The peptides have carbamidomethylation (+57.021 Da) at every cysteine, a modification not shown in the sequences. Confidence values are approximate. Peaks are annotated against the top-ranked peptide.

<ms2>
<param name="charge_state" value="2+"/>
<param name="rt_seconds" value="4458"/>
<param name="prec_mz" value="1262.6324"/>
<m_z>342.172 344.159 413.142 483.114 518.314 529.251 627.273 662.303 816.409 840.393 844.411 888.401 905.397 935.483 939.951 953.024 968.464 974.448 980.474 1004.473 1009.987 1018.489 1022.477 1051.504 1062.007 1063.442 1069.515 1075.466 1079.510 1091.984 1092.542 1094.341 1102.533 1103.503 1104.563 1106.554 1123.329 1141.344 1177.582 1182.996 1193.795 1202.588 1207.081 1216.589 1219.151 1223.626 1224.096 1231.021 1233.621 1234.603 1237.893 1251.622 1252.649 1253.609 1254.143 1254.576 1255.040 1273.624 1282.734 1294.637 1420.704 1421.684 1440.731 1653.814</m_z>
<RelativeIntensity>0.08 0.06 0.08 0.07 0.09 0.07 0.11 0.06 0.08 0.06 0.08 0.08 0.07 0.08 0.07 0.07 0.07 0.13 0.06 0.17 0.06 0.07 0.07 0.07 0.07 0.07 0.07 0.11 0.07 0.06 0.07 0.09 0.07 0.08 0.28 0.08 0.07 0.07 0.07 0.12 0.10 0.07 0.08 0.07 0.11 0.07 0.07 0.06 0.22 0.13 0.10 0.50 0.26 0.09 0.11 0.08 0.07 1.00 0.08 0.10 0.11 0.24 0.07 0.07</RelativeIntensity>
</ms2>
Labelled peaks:
y5 518.314
y9 1018.489
y12 1273.624
y13 1420.704
b8 844.411
b10 1104.563
b11 1251.622
y10-NH3 1102.533
b9-NH3 974.448
b11-H2O 1233.621
b11-NH3 1234.603
a8 816.409
a11 1223.626
parent-H2O++ 1253.609
PGTENQ internal 627.273
Possible peptides:
1) SLEGNLETFLFPGTENQELVSSL (low)
Neutral mass: 2523.250 Da

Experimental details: Origin (species): Homo sapiens. Sample details: strain: FreeStyle 293-F; material: cells; treatment: glucagon (1-29); dose: 1 µM; time: 10 min. The protease here was trypsin.